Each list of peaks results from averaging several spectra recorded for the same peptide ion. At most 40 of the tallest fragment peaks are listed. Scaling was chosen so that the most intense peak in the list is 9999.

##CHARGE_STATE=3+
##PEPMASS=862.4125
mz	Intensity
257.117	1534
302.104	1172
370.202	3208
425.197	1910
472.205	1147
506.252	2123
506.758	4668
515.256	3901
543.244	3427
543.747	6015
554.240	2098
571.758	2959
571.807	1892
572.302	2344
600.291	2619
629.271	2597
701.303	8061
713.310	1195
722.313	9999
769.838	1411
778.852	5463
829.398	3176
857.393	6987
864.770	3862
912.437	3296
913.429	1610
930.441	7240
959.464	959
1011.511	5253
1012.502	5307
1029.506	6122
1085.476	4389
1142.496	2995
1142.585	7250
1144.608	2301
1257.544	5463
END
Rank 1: NAALETTQTVIWN[Deamidated]GPMGVFEYDK
Estimated probability: 0.99
Chemical formula: C116H173N27O38S
Matched intensity: 79%
Bond coverage: 14 of 22
Order not shown by the fragments: N1-A3, E5-T6, T7-Q8, P15-M16, G17-V18, Y21-K23
Marked peaks: y(3) +YDK at 425.197, y(4) +E at 554.240, y(5) +F at 701.303, y(7) +GV at 857.393, y(9) +PM at 1085.476, y(9) 2+ at 543.244, y(10) +G at 1142.496, y(10) 2+ at 571.758, y(11) +N[Deamidated] at 1257.544, y(11) 2+ at 629.271, y(12) 2+ +W at 722.313, y(13) 2+ +I at 778.852, b(3) +NAA at 257.117, b(4) +L at 370.202, b(6) +ET at 600.291, b(8) +TQ at 829.398, b(9) +T at 930.441, b(10) +V at 1029.506, b(11) +I at 1142.585, y(12)-H2O 2+ at 713.310, y(13)-H2O 2+ at 769.838, b(9)-H2O at 912.437, b(9)-NH3 at 913.429, b(10)-H2O at 1011.511, b(10)-NH3 at 1012.502, a(6) at 572.302

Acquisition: This one is from Zea mays. Peptide fragmentation: CID.